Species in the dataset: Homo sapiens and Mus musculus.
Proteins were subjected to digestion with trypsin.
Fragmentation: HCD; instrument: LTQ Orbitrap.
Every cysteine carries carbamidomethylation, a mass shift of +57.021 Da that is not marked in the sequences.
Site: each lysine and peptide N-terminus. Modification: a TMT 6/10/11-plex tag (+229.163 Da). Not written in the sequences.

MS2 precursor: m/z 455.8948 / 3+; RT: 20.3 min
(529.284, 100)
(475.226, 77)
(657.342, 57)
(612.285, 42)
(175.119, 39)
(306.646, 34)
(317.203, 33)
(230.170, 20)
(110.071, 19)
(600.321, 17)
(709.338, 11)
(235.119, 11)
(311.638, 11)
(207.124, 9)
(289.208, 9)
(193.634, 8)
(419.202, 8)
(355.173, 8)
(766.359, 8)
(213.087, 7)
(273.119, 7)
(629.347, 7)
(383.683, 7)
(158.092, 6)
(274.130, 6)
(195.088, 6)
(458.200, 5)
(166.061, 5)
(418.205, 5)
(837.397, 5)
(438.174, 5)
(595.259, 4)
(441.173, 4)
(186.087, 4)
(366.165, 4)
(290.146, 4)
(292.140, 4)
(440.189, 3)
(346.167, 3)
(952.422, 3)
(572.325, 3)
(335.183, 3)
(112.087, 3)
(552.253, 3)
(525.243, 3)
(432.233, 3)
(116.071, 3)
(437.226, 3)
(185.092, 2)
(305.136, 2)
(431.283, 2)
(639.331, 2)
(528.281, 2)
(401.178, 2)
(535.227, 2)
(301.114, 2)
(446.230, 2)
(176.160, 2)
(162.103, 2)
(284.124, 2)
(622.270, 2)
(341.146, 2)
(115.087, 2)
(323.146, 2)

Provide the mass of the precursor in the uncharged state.
Evaluating 3 × (m/z − 1.00728) gives 1364.663 Da.

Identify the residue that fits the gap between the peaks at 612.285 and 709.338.
The gap comes to 97.053. The residue that fits is proline (P), residue mass 97.053.

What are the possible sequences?
SPDAGPHGQDR [99%]

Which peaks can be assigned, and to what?
Imm-H (110.071), Imm-R-NH3 (112.087), y1-NH3 (158.092), y1 (175.119), int(PD-CO) (185.092), int(GQ) (186.087), int(HG) (195.088), int(PH-CO) (207.124), int(PD) (213.087), whole tag (230.170), int(PH) (235.119), y2-NH3 (273.119), int(PDA) (284.124), a1 (289.208), y2 (290.146), int(GPH) (292.140), int(GQD) (301.114), y5++ (306.646), b1 (317.203), int(HGQ) (323.146), int(PDAG) (341.146), y6-H2O++ (346.167), y6++ (355.173), y7++ (383.683), y3-NH3 (401.178), y3 (418.205), y8++ (419.202), b7-H2O++ (437.226), int(HGQD) (438.174), b7++ (446.230), y4-NH3 (458.200), y4 (475.226), y10++ (525.243), b3 (529.284), int(PHGQD) (535.227), a4 (572.325), y5-NH3 (595.259), b4 (600.321), y5 (612.285), a5 (629.347), b5-H2O (639.331), b5 (657.342), y6 (709.338), y7 (766.359), y8 (837.397), y9 (952.422)

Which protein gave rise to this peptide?
Reticulocalbin-3 (Rcn3, Q8BH97, Mus musculus), residues 23 to 33.

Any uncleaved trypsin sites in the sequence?
None were missed.

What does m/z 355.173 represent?
At m/z 355.173 the ion is y6++, which denotes the last 6 residues (PHGQDR), charge 2+.